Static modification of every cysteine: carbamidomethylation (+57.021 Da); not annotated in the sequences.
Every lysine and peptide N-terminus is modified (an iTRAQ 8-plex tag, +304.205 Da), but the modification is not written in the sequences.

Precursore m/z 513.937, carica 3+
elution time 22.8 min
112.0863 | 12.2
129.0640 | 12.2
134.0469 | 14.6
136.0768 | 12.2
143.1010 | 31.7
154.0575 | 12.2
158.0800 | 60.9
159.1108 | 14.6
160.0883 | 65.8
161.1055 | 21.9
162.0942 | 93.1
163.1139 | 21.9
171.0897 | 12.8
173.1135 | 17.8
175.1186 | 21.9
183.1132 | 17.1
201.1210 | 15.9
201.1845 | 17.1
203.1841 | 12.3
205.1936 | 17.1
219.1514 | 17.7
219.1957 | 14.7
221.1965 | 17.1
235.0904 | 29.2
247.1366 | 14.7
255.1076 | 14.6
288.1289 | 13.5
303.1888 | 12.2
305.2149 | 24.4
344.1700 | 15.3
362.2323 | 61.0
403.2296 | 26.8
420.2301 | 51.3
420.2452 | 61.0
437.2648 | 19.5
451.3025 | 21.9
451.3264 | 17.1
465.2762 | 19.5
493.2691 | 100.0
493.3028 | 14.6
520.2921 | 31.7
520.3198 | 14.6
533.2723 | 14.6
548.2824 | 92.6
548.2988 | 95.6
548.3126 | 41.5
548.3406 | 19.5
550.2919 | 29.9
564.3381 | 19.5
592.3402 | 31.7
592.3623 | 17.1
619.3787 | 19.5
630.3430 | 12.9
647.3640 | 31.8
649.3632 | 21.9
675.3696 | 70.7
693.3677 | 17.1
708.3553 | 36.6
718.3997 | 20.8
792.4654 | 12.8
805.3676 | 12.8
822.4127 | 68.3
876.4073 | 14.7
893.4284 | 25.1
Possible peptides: {"DQVANSAFVER": "very strong, 99%"}
Modifications: only the fixed ones; Formula: C59[13C]7H106N19[15N]O22; Backbone bonds with an ion: 8 of 10; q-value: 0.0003; Source protein: Heat shock protein 90 alpha family class A member 1 (HSP90AA1, A0ABI7XXT9); Protein positions: 556-566; Protein's organism: Felis catus; Precursor neutral mass: 1538.789 Da; Stretches of unproven order: S6-A7, V9-E10
Ion assignments: 112.0863 (imm(R-NH3)); 175.1186 (y1); 403.2296 (y3); 420.2452 (b1); 533.2723 (y4-NH3); 548.2988 (b2); 550.2919 (y4); 619.3787 (a3); 630.3430 (b3-NH3); 647.3640 (b3); 708.3553 (y6); 718.3997 (b4); 822.4127 (y7); 876.4073 (y8-NH3)

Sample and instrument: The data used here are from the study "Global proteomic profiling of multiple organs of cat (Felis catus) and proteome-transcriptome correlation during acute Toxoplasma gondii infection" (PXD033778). The sample originates from Felis catus. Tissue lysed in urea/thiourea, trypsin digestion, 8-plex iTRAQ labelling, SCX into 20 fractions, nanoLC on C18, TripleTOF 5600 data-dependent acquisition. The sample: time: 7 days post-infection. The digestion used trypsin. Acquisition was done on TripleTOF 5600.